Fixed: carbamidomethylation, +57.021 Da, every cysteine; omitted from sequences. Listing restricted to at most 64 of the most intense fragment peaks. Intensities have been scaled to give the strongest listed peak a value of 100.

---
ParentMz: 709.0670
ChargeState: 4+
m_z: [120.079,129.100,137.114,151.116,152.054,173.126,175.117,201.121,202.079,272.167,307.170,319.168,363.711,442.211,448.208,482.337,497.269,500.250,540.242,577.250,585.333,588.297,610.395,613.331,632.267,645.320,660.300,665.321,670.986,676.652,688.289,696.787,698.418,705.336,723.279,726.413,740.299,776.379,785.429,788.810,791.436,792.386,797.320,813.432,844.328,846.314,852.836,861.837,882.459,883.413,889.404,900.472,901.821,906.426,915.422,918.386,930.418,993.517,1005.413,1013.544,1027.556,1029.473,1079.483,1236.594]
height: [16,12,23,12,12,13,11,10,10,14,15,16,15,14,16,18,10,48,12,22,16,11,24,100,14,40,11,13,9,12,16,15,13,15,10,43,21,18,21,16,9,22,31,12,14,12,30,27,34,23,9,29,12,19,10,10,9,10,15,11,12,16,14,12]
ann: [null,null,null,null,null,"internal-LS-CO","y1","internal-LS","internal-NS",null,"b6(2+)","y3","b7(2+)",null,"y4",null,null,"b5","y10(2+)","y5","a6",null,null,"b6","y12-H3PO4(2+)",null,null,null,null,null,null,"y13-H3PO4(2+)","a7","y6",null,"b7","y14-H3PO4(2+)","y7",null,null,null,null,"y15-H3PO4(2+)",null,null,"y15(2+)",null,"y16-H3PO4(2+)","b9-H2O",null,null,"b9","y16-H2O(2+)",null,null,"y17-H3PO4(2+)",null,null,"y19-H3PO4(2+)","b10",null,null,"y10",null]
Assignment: RASQGLLSSIENSES[Phospho]DSSEAKEEGSR
Confidence: 0.90
Other contenders: RASQGLLSSIENS[Phospho]ESDSSEAKEEGSR (0.05)
The site of the modification is ambiguous.
Modified residues: phosphorylation on S15; Chemical formula: C108H182N35O52P; Monoisotopic mass: 2832.2411 Da; Precursor mass error: -0.8 ppm; From protein: Telomere-associated protein RIF1 (RIF1, Q5UIP0); Measured neutral mass: 2832.239 Da; Order taken from the database: R1-G5, N12-D16, S17-E19, G24-S25

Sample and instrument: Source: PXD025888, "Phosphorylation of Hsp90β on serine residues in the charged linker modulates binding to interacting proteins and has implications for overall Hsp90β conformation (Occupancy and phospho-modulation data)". Source organism: Homo sapiens. MS used: Orbitrap Fusion.